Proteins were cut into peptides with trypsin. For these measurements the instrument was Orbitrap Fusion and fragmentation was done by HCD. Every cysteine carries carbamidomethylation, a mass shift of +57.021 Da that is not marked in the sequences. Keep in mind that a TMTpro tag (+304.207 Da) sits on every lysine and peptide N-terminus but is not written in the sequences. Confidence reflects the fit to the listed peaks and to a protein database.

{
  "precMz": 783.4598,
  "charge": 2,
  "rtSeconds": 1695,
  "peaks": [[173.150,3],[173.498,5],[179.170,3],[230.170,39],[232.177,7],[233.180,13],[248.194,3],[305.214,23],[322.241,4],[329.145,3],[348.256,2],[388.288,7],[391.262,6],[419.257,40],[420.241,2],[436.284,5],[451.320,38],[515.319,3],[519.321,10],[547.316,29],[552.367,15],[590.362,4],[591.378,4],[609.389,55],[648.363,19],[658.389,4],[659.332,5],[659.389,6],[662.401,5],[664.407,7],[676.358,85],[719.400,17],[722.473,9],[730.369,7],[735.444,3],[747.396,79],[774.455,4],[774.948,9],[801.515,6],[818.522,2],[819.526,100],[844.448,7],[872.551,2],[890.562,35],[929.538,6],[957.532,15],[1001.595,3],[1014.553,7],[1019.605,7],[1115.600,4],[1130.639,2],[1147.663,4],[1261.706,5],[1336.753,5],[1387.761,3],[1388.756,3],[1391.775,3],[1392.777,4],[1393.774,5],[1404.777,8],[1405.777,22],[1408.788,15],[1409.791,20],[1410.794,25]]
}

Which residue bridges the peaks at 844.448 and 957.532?
Gap: 113.084 | Match: leucine or isoleucine (L/I) | Residue mass: 113.084

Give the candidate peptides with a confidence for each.
NQEAPLGTK
Estimated probability: 0.99

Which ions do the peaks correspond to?
451.32 [y1]; 552.37 [y2]; 609.39 [y3]; 722.47 [y4]; 819.53 [y5]; 890.56 [y6]; 1019.61 [y7]; 1147.66 [y8]; 419.26 [b1]; 547.32 [b2]; 676.36 [b3]; 747.40 [b4]; 844.45 [b5]; 957.53 [b6]; 1014.55 [b7]; 1115.60 [b8]; 591.38 [y3-H2O]; 801.52 [y5-H2O]; 872.55 [y6-H2O]; 1001.60 [y7-H2O]; 1130.64 [y8-NH3]; 659.33 [b3-NH3]; 730.37 [b4-NH3]; 391.26 [a1]; 519.32 [a2]; 648.36 [a3]; 719.40 [a4]; 929.54 [a6]; 774.46 [precursor-H2O++]; 774.95 [precursor-NH3++]; 329.15 [QEA internal]; 305.21 [cleaved tag]

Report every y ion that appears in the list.
y1, y2, y3, y4, y5, y6, y7 and y8.

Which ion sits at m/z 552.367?
The peak at m/z 552.367 is y2: the last 2 residues (TK), charge 1+.